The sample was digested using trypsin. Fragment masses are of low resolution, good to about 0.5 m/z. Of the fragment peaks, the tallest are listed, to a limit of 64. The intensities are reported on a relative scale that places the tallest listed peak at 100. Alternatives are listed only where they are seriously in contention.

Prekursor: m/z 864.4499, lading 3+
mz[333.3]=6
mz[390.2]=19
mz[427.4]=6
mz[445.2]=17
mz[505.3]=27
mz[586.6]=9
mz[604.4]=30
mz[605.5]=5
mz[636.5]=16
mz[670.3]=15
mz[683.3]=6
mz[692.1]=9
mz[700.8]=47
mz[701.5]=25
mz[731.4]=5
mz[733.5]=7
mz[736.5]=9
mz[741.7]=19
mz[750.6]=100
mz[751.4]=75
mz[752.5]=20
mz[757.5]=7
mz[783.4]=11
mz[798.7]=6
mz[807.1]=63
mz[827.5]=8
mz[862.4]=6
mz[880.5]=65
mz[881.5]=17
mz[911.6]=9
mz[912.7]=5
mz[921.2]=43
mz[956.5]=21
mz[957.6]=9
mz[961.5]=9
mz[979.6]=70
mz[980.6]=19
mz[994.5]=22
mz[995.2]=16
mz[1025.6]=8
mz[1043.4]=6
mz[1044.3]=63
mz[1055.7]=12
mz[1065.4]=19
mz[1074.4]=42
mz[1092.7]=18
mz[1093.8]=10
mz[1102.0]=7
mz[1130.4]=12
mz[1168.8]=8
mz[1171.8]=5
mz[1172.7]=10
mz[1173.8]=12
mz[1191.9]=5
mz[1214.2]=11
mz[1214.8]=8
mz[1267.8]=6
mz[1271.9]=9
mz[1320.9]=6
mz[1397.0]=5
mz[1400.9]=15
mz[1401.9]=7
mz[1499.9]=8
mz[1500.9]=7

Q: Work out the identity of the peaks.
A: 333.3 [y3], 390.2 [y4], 505.3 [y5], 604.4 [y6], 751.4 [y7], 880.5 [y8], 979.6 [y9], 1092.7 [y10], 1191.9 [y11], 1320.9 [y12], 1074.4 [y20 2+], 445.2 [b5], 670.3 [b8], 783.4 [b9], 1172.7 [b12], 586.6 [b12 2+], 636.5 [b13 2+], 1400.9 [b14], 700.8 [b14 2+], 1499.9 [b15], 750.6 [b15 2+], 807.1 [b16 2+], 921.2 [b18 2+], 994.5 [b19 2+], 1044.3 [b20 2+], 1130.4 [b22 2+], 1173.8 [b23 2+], 733.5 [y7-H2O], 862.4 [y8-H2O], 692.1 [b14-H2O 2+], 741.7 [b15-H2O 2+], 1214.2 [b24-H2O 2+], 961.5 [y17 2+ or y9-H2O], 605.5 [y6 13C], 752.5 [y7 13C], 881.5 [y8 13C], 980.6 [y9 13C], 1093.8 [y10 13C], 1401.9 [b14 13C], 1500.9 [b15 13C]

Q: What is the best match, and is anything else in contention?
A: ATSGQPGALQNFVEVLVEFVDGSVK
Chance of being right: 99%

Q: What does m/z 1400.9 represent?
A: The m/z 1400.9 peak is b14, meaning the first 14 residues (ATSGQPGALQNFVE), charge 1+.

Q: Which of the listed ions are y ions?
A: y3, y4, y5, y6, y7, y8, y9, y10, y11, y12 and y20.

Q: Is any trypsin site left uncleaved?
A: No missed cleavages.

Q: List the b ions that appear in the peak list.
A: b5, b8, b9, b12, b13, b14, b15, b16, b18, b19, b20, b22 and b23.